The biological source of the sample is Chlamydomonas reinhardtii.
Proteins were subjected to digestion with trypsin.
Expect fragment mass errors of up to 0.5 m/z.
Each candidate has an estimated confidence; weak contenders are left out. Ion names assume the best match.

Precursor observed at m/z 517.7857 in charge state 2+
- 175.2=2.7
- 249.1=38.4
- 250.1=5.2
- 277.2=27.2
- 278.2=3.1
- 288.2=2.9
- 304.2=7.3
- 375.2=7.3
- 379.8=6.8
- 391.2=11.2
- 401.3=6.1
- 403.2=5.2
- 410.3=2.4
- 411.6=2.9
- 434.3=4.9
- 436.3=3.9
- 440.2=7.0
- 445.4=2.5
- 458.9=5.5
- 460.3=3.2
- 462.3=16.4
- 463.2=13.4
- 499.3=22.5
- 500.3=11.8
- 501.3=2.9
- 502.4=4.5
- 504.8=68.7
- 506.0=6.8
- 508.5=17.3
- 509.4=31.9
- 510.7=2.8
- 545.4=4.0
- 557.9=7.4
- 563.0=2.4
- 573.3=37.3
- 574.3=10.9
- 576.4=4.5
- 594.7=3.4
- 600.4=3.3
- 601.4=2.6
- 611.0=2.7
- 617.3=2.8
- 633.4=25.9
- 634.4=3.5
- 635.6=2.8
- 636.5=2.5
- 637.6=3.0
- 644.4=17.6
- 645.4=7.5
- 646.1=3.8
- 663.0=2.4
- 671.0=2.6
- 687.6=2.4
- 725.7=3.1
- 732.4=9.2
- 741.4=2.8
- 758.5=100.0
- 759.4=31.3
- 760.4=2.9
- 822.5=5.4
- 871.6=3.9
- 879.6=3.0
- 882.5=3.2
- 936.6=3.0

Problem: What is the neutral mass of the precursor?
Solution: 1033.557 Da [(m/z − 1.00728) × 2].

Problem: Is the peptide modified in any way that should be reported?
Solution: No, there is none to report.

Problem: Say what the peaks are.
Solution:
175.2 y1 +R
288.2 y2 +L
401.3 y3 +L
573.3 y5 +GD
644.4 y6 +A
758.5 y7 +N
436.3 y8++ +L
277.2 b2 +YL
391.2 b3 +N
462.3 b4 +A
499.3 y4-NH3
741.4 y7-NH3
617.3 b6-NH3
249.1 a2
574.3 y5 isotope
645.4 y6 isotope
759.4 y7 isotope

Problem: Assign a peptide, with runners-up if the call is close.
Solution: YLNAGDLLR
Assignment confidence: 99%

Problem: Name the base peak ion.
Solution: m/z 758.5 is identified as y7, representing the last 7 residues (NAGDLLR), charge 1+.

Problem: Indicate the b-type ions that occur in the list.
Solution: b2, b3 and b4.

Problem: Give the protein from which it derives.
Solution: RAP domain-containing protein (CHLRE_02g109050v5, A0A2K3E2S5), residues 807 to 815.